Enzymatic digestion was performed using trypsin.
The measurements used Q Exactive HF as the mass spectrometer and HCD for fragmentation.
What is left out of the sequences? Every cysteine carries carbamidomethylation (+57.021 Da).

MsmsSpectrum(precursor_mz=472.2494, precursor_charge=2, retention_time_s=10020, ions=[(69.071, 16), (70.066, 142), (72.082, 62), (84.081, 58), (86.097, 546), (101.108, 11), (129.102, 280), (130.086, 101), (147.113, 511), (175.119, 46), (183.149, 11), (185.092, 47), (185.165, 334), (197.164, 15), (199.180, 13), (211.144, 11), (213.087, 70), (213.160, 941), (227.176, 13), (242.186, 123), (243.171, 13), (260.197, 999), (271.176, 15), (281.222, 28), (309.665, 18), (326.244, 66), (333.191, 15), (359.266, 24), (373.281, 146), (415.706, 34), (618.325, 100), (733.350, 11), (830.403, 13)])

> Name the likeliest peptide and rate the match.
1. IPDPSTWK - near certain, 99%

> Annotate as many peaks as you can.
{"imm. P": 70.066, "imm. K-NH3": 84.081, "imm. L/I": 86.097, "imm. K": 101.108, "y(1)-H2O": 129.102, "y(1)-NH3": 130.086, "y(1)": 147.113, "a(2)": 183.149, "b(2)": 211.144, "y(5)^2": 309.665, "y(2)": 333.191, "y(7)^2": 415.706, "y(5)": 618.325, "y(6)": 733.350, "y(7)": 830.403}

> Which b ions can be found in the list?
b2.

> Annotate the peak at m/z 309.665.
You are looking at y(5)^2 at m/z 309.665, which corresponds to the last 5 residues (PSTWK), charge 2+.